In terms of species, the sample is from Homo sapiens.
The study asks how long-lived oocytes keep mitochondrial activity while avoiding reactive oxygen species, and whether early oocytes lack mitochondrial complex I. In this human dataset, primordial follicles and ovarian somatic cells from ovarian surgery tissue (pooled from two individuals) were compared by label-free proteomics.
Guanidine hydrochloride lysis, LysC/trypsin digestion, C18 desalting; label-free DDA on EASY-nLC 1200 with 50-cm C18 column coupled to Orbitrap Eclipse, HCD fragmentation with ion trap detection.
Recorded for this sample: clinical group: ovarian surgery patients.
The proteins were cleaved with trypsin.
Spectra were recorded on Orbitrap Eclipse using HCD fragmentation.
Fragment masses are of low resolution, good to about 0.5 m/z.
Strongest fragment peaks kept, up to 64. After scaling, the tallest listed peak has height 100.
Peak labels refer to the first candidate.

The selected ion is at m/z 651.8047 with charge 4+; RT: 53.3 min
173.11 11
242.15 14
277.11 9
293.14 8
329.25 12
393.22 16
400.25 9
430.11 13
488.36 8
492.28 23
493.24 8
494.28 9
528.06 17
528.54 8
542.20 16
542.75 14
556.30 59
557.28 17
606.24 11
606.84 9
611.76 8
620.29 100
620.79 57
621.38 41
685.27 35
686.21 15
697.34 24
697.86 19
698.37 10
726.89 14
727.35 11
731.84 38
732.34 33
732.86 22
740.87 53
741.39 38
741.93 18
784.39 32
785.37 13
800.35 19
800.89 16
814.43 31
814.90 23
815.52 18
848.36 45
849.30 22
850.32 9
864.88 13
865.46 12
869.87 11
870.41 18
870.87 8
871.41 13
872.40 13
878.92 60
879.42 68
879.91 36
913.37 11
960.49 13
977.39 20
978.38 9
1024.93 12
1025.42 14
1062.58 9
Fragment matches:
ion	m/z
y3 +AM[+15.9949]R	393.22
y4 +Y	556.30
y5 +E	685.27
y6 +Y	848.36
y7 +E	977.39
y9^2 +SF	606.24
b10^2	620.29
b12^2 +PG	697.34
b13^2 +S	740.87
b14^2 +F	814.43
b15^2 +E	879.42
b17^2 +YE	1025.42
b13-H2O^2	731.84
a7	865.46
y4 isotope	557.28
y5 isotope	686.21
y6 isotope	849.30
y7 isotope	978.38
Likeliest peptide: EREQPPRFAQPGSFEYEYAM[+15.9949]R, 90%
Formula: C115H166N32O36S
Calculated monoisotopic mass: 2603.1863 Da
Error: +1.3 ppm
Cleavages seen: 8 of 20
Neutral mass: 2603.190 Da